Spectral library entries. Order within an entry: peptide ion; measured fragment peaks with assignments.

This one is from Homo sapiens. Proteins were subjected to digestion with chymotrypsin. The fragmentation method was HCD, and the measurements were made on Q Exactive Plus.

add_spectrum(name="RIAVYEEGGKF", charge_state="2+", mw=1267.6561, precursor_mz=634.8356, data=[(1103.586,4,"b10"),(993.503,2),(992.513,3),(975.489,43,"b9"),(958.468,4,"b9-NH3"),(957.477,5,"b9-H2O"),(947.495,8,"a9"),(918.467,18,"b8"),(897.395,2),(890.468,3,"a8"),(861.446,21,"b7"),(833.450,7,"a7"),(732.403,17,"b6"),(704.412,3,"a6"),(626.821,3),(626.327,10,"precursor-NH3 2+"),(625.830,6,"precursor-H2O 2+"),(617.330,6),(607.358,11),(603.362,9,"b5"),(590.333,3),(561.301,13),(543.291,4,"b10-H2O 2+"),(537.270,4,"y5"),(536.283,9),(522.265,3),(506.308,9),(440.297,11,"b4"),(412.303,3,"a4"),(412.103,3),(408.224,7,"y4"),(407.240,10),(397.208,4),(384.109,3),(379.244,5),(354.175,3),(351.203,3,"y3"),(341.228,3,"b3"),(326.171,3),(308.171,5),(294.181,9,"y2"),(285.039,11),(277.155,2,"y2-NH3"),(268.012,4),(251.150,20),(243.146,8,"GGK internal"),(240.134,3),(239.114,5),(223.155,8),(212.041,5),(210.025,27),(186.124,23),(182.081,5),(178.053,4),(173.129,3),(171.113,4),(166.086,9,"y1"),(143.118,5),(136.076,7,"imm(Y)"),(129.102,100),(120.081,11,"imm(F)"),(110.071,12),(108.389,3),(102.055,5,"imm(E)")])
Match confidence: 99%

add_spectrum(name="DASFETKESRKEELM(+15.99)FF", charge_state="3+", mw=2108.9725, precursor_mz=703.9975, data=[(973.450,8,"b16 2+ isotope"),(972.953,6,"b16 2+"),(962.463,20,"y15 2+"),(940.966,10),(930.463,12,"y15-CH4SO 2+"),(918.943,10,"y14 2+"),(899.421,31,"b15 2+"),(890.420,6,"b15-H2O 2+"),(886.944,5,"y14-CH4SO 2+"),(879.919,9),(867.421,16),(866.414,4),(847.927,7),(845.917,8,"y13 2+ isotope"),(845.411,7,"y13 2+"),(836.412,9,"y13-H2O 2+"),(825.905,10,"b14 2+"),(813.916,6),(813.401,5),(812.406,5),(806.386,9),(804.405,7),(780.887,6,"y12 2+"),(774.880,6),(774.389,10),(769.359,6,"b13 2+"),(762.880,7),(748.884,5),(730.869,9),(682.661,8,"precursor-CH4SO 3+"),(666.348,5),(655.289,5),(639.639,6),(627.639,7),(624.817,5),(620.974,4),(618.308,5),(578.614,11),(540.268,6),(516.595,7),(489.255,6),(403.161,6,"b4-H2O"),(313.154,31,"y2"),(279.135,5),(274.102,11,"b3"),(256.093,8,"b3-H2O"),(235.108,5,"SF internal"),(229.155,6),(210.026,4),(207.113,8,"SF-CO internal"),(187.071,36,"b2"),(182.081,6),(173.129,5),(171.113,4),(166.086,34,"y1"),(159.077,53,"a2"),(141.066,5),(136.076,13),(129.102,32),(120.081,100,"imm(F)"),(110.072,10),(104.053,4,"imm(M)"),(102.056,5,"imm(E)"),(101.071,6)])
Match confidence: 99%

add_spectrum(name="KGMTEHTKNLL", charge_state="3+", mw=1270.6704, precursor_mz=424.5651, data=[(899.390,5),(881.389,7),(814.448,8),(813.443,5),(785.359,7,"b7"),(588.374,8,"y5"),(572.291,10,"y10 2+"),(570.797,20,"b10 2+"),(562.285,10,"b10-NH3 2+"),(556.796,15),(549.290,7),(547.257,6,"b5"),(540.278,8),(539.782,7),(514.253,19,"b9 2+"),(505.739,13,"b9-NH3 2+"),(505.247,14,"b9-H2O 2+"),(497.762,12),(497.268,23),(496.734,10),(492.749,15),(484.239,7),(483.264,12),(461.743,5),(457.231,8,"b8 2+"),(450.210,7),(418.889,22,"precursor-NH3 3+"),(412.885,9),(409.228,9),(403.556,16),(397.878,8),(397.546,6),(395.114,5),(375.190,6),(371.535,12),(369.722,6),(365.859,33),(363.219,6,"y6 2+"),(359.854,15),(293.112,7),(276.134,7),(247.108,7),(245.186,8,"y2"),(230.150,5),(201.123,37),(200.140,9),(199.180,6),(183.113,6),(182.081,44),(169.097,7,"b2-NH3"),(166.086,8),(165.102,14),(165.055,32),(161.074,5),(156.077,6),(141.103,8),(136.076,91),(133.043,7),(132.102,57,"y1"),(129.102,93),(120.081,100),(119.049,8),(110.072,58,"imm(H)"),(102.055,11,"imm(E)")])
Match confidence: 99%